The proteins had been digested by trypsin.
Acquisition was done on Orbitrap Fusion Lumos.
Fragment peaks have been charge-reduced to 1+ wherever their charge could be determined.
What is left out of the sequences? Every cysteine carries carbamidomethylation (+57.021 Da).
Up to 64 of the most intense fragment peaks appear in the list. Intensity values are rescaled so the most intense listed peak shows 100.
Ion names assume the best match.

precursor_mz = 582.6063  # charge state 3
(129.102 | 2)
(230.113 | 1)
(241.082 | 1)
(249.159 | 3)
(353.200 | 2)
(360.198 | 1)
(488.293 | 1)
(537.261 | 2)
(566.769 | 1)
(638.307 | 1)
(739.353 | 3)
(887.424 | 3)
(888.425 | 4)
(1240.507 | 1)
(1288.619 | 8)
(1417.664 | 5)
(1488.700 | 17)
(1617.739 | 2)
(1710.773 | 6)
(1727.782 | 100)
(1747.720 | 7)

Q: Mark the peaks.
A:
y(3) 360.198
y(4) 488.293
y(9)++ 566.769
y(11) 1288.619
y(12) 1417.664
y(13) 1488.700
y(14) 1617.739
b(2)-NH3 241.082
b(11)-H2O 1240.507
a(2) 230.113

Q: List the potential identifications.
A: QEAEGVREDEDKGQR [firm]

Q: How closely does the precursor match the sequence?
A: The error is -0.3 ppm relative to the theoretical m/z of 582.6065.